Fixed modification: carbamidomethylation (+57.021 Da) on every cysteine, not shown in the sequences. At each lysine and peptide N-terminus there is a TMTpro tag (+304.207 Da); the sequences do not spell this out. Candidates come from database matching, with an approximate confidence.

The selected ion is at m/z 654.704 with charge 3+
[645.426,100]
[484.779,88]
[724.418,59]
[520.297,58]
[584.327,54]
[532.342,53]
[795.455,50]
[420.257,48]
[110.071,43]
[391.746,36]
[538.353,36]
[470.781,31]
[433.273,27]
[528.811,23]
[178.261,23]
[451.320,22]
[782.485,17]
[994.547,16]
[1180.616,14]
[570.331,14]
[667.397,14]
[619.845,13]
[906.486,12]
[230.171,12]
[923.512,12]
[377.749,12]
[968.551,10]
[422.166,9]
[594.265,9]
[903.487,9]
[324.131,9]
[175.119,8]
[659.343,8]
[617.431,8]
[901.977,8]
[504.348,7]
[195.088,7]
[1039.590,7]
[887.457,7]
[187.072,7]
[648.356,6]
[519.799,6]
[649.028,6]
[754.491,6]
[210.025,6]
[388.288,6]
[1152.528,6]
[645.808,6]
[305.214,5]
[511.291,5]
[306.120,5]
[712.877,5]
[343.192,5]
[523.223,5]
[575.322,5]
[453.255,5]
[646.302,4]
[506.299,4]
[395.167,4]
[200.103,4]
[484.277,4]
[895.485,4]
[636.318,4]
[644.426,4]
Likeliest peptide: QVLHGEAQAGESK
Assignment confidence: 0.99
Mods: only the fixed ones | Molecular formula: C72[13C]14H142N20[15N]4O27 | Intensity explained: 80% | Backbone bonds with an ion: 12 of 12 | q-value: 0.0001 | Species: Mus musculus | Precursor neutral mass: 1961.090 Da
Annotated peaks: 451.320 -> y1, 538.353 -> y2, 667.397 -> y3, 724.418 -> y4, 795.455 -> y5, 923.512 -> y6, 994.547 -> y7, 1180.616 -> y9, 659.343 -> y10^2+, 433.273 -> b1, 532.342 -> b2, 645.426 -> b3, 782.485 -> b4, 391.746 -> b4^2+, 420.257 -> b5^2+, 968.551 -> b6, 484.779 -> b6^2+, 1039.590 -> b7, 520.297 -> b7^2+, 584.327 -> b8^2+, 619.845 -> b9^2+, 648.356 -> b10^2+, 712.877 -> b11^2+, 906.486 -> y6-17, 453.255 -> y6-18^2+, 511.291 -> b7-18^2+, 575.322 -> b8-18^2+, 504.348 -> a2, 617.431 -> a3, 754.491 -> a4, 649.028 -> p-17^3+, 187.072 -> int(GE), 195.088 -> int(HG), 200.103 -> int(AQ), 306.120 -> int(HGE-18), 324.131 -> int(HGE), 395.167 -> int(HGEA), 110.071 -> imm(H), 305.214 -> cleaved tag

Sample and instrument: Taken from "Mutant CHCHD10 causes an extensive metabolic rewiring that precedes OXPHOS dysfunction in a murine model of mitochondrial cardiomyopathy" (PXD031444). Organism: Mus musculus. The sample: material: heart. Digestion enzyme: trypsin. Mass spectrometer Orbitrap Fusion Lumos, fragmentation HCD.